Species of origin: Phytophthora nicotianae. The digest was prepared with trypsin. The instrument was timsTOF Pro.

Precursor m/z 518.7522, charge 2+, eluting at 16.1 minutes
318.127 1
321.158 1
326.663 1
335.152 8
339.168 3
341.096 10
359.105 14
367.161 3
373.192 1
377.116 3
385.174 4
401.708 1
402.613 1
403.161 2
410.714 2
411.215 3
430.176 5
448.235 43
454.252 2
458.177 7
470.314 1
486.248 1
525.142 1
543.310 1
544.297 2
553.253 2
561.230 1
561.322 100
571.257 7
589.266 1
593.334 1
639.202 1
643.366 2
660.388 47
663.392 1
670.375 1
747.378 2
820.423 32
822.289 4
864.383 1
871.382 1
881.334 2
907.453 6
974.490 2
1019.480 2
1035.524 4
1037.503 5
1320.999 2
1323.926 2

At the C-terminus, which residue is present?
That is arginine (R).

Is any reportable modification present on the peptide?
Yes. Reportable: carbamidomethylation on C3 and carbamidomethylation on C7.

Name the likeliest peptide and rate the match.
  ESC[+57.0215]VLLC[+57.0215]R (secure)

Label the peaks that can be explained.
335.15 y2 +C[+57.0215]R, 448.24 y3 +L, 561.32 y4 +L, 660.39 y5 +V, 820.42 y6 +C[+57.0215], 410.71 y6^2, 907.45 y7 +S, 377.12 b3 +ESC[+57.0215], 589.27 b5 +VL, 318.13 y2-17, 543.31 y4-18, 544.30 y4-17, 643.37 y5-17, 359.11 b3-18, 458.18 b4-18, 571.26 b5-18, 373.19 internal C[+57.0215]VL

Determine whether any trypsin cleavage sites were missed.
No site was missed.

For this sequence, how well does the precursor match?
Calculated m/z 518.7493 implies an error of +5.5 ppm.

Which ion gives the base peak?
m/z 561.322 is assigned as y4, that is, the last 4 residues (LLCR), charge 1+.